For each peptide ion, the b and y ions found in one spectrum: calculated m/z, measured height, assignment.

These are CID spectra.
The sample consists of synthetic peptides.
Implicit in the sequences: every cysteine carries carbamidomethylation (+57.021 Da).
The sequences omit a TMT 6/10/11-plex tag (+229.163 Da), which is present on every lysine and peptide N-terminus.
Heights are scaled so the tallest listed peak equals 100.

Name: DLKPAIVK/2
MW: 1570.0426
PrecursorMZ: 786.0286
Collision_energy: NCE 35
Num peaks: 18
345.197 7 b1
376.276 21 y1
458.281 3 b2
475.344 19 y2
492.318 4 b5^2+
548.860 3 b6^2+
557.392 7 y6^2+
588.428 5 y3
598.394 7 b7^2+
613.934 100 y7^2+
659.465 2 y4
756.518 58 y5
815.539 40 b3
983.629 4 b5
1096.713 13 b6
1113.776 5 y6
1195.781 15 b7
1226.860 6 y7

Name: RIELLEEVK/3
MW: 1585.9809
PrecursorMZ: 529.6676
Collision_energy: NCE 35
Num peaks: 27
188.642 4 y1^2+
193.639 2 b1^2+
238.176 4 y2^2+
314.703 35 b3^2+
367.218 16 y4^2+
371.245 19 b4^2+
376.276 91 y1
386.271 7 b1
423.760 4 y5^2+
427.787 35 b5^2+
475.344 61 y2
480.302 14 y6^2+
492.308 100 b6^2+
499.355 12 b2
556.829 67 b7^2+
601.366 4 y8^2+
604.387 53 y3
606.363 30 b8^2+
628.398 11 b3
733.429 32 y4
741.482 7 b4
846.513 9 y5
854.566 14 b5
959.597 5 y6
983.609 5 b6
1112.651 5 b7
1211.720 2 b8

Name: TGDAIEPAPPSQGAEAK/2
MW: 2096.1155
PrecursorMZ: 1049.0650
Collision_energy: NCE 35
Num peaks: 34
331.218 3 b1
376.276 4 y1
388.239 3 b2
447.313 9 y2
503.266 67 b3
557.309 8 y9^2+
574.303 22 b4
576.355 5 y3
592.827 3 y10^2+
641.354 3 y11^2+
647.393 4 y4
687.387 46 b5
704.414 15 y5
705.875 12 y12^2+
762.417 3 y13^2+
797.936 5 y14^2+
816.430 100 b6
832.473 7 y6
855.449 1 y15^2+
883.960 5 y16^2+
913.483 11 b7
919.505 22 y7
984.520 65 b8
1016.557 16 y8
1081.573 2 b9
1113.610 79 y9
1184.647 3 y10
1265.657 4 b11
1281.700 57 y11
1393.716 20 b12
1410.743 8 y12
1521.775 1 b14
1523.827 3 y13
1594.864 8 y14

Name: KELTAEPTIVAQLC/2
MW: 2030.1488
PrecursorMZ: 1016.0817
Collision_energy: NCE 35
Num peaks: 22
420.191 1 y3
491.228 1 y4
587.428 2 b1
590.297 2 y5
614.371 3 b7^2+
664.895 20 b8^2+
716.471 3 b2
721.437 42 b9^2+
770.971 43 b10^2+
806.490 31 b11^2+
829.555 3 b3
870.519 100 b12^2+
901.481 7 y8
927.061 46 b13^2+
930.602 4 b4
1001.640 4 b5
1130.682 38 b6
1328.783 3 b8
1441.867 11 b9
1540.935 12 b10
1611.972 8 b11
1740.031 2 b12

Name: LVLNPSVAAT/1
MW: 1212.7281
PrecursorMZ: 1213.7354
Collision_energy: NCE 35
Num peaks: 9
442.323 13 b2
545.293 3 y6
555.407 26 b3
669.450 81 b4
766.502 6 b5
853.534 20 b6
952.603 61 b7
1023.640 70 b8
1094.677 100 b9

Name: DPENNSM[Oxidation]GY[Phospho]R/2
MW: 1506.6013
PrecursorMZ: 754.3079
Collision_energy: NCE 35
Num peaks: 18
345.197 100 b1
418.149 2 y2
475.170 5 y3
533.687 1 y8^2+
571.292 14 b3
582.213 1 y9^2+
622.206 3 y4
685.335 8 b4
709.237 10 y5
799.378 7 b5
823.280 4 y6
886.410 6 b6
937.323 10 y7
1033.446 3 b7
1066.366 4 y8
1090.467 2 b8
1163.419 79 y9
1333.497 4 b9

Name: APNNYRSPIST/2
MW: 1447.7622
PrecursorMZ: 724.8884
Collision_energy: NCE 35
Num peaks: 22
301.207 41 b1
417.234 4 y4
469.241 1 y8^2+
473.259 34 b6^2+
504.266 4 y5
512.303 5 b3
516.775 20 b7^2+
526.262 2 y9^2+
565.301 10 b8^2+
574.788 4 y10^2+
621.843 46 b9^2+
626.346 13 b4
660.367 8 y6
665.359 94 b10^2+
789.409 12 b5
823.431 7 y7
937.474 6 y8
945.510 8 b6
1032.542 3 b7
1051.517 3 y9
1148.569 100 y10
1242.679 2 b9

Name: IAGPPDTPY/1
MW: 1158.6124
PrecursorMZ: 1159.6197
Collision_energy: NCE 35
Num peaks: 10
343.254 3 b1
414.291 10 b2
471.313 10 b3
568.366 3 b4
689.314 22 y6
746.336 4 y7
780.445 100 b6
817.373 4 y8
881.493 43 b7
978.546 5 b8

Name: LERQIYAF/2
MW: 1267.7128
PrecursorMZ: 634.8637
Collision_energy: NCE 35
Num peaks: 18
237.123 5 y2
343.254 6 b1
378.732 15 b4^2+
399.219 1 y6^2+
400.187 41 y3
435.274 23 b5^2+
463.740 2 y7^2+
472.297 18 b2
513.271 2 y4
516.806 78 b6^2+
552.324 100 b7^2+
628.398 5 b3
756.457 4 b4
797.430 18 y6
869.541 20 b5
926.473 12 y7
1032.604 12 b6
1103.641 5 b7

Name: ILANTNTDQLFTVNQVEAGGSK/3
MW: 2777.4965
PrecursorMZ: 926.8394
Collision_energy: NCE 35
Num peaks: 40
343.254 20 b1
376.276 53 y1
438.753 3 y7^2+
456.338 10 b2
463.308 25 y2
502.782 5 y8^2+
520.329 45 y3
527.375 18 b3
559.804 20 y9^2+
577.351 90 y4
609.338 3 y10^2+
641.418 12 b4
648.388 58 y5
659.862 18 y11^2+
733.396 10 y12^2+
742.466 10 b5
777.430 100 y6
789.938 10 y13^2+
853.967 10 y14^2+
856.509 12 b6
876.499 50 y7
911.481 33 y15^2+
957.557 20 b7
1004.557 12 y8
1019.026 5 y17^2+
1069.550 5 y18^2+
1072.584 15 b8
1118.600 55 y9
1126.571 10 y19^2+
1200.642 20 b9
1217.669 20 y10
1218.632 15 y21^2+
1313.726 55 b10
1318.716 12 y11
1460.795 35 b11
1465.785 5 y12
1561.842 10 b12
1660.911 38 b13
1774.954 3 b14
1903.012 3 b15

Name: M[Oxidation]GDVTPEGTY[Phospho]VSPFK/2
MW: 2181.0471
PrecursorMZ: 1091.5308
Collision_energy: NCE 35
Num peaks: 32
376.276 16 y1
377.206 5 b1
434.227 2 b2
523.344 4 y2
549.254 40 b3
575.791 2 y7^2+
620.397 47 y3
648.322 21 b4
668.823 3 y9^2+
707.429 33 y4
717.349 2 y10^2+
749.370 70 b5
806.497 11 y5
846.423 4 b6
874.921 2 y13^2+
975.465 41 b7
1032.487 11 b8
1049.527 21 y6
1133.535 7 b9
1150.575 6 y7
1207.596 66 y8
1336.639 16 y9
1376.564 4 b10
1433.692 100 y10
1475.633 10 b11
1534.739 18 y11
1562.665 6 b12
1633.808 40 y12
1659.718 1 b13
1748.835 2 y13
1805.856 8 y14
1806.786 8 b14

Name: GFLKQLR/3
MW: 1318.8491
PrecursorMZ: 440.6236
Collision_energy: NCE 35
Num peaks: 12
175.119 29 y1
287.192 2 b1
288.203 3 y2
387.263 4 y4^2+
416.262 3 y3
434.260 15 b2
443.805 2 y5^2+
452.805 47 b4^2+
516.834 100 b5^2+
517.340 46 y6^2+
547.344 5 b3
573.376 68 b6^2+

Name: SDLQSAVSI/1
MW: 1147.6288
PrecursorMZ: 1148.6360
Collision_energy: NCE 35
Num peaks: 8
432.229 14 b2
545.313 8 b3
673.372 20 b4
760.404 17 b5
831.441 58 b6
832.441 2 y8
930.509 100 b7
1017.541 34 b8